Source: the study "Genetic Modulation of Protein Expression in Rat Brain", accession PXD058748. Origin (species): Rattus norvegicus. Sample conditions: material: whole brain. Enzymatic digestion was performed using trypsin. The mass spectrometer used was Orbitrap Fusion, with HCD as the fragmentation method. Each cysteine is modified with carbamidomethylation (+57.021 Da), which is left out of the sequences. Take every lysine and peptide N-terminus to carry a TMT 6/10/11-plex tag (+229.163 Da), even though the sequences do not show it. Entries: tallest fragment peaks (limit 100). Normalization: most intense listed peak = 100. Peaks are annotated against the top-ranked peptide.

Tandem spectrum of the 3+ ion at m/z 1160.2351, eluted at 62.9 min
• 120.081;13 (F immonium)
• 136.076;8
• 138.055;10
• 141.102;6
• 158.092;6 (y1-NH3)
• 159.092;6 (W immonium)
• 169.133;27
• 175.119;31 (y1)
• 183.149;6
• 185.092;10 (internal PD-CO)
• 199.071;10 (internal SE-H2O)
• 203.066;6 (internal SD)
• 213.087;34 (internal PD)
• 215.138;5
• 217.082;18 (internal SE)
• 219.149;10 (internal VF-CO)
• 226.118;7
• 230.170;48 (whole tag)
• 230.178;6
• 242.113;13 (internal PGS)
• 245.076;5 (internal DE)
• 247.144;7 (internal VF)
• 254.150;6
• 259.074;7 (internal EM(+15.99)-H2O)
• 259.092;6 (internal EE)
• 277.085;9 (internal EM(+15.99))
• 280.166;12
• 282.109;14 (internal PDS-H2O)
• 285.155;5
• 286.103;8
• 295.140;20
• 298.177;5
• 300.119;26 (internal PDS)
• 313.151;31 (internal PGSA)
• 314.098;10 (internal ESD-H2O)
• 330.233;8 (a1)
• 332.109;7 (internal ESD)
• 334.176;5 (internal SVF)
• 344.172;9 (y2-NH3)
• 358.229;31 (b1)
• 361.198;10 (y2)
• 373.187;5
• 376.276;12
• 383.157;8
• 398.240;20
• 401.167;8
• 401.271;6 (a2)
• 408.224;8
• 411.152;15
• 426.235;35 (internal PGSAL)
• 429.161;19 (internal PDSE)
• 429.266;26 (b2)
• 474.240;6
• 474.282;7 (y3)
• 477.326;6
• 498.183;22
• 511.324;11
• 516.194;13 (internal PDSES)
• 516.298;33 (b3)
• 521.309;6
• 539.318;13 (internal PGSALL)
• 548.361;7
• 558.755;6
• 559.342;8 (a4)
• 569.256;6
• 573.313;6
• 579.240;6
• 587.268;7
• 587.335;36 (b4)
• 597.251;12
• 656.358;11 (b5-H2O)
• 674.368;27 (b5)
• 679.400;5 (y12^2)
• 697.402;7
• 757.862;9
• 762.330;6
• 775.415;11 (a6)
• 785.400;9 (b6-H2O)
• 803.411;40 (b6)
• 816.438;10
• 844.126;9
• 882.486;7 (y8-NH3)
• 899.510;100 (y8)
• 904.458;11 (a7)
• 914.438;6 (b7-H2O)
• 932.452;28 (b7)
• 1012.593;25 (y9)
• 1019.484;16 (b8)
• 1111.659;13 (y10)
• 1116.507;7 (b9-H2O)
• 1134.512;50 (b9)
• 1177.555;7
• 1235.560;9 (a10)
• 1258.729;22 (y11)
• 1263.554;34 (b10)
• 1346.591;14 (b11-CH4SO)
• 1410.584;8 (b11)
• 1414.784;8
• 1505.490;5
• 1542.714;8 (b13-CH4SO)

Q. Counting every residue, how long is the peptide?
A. Residue count: 30.

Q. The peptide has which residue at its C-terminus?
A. Arginine, symbol R.

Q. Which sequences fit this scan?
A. QASASEESDEM(+15.99)PVPDSESVFVIPGSALLWR
Posterior probability: 0.99

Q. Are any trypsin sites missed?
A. None were missed.

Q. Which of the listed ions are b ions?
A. b1, b2, b3, b4, b5, b6, b7, b8, b9, b10 and b11.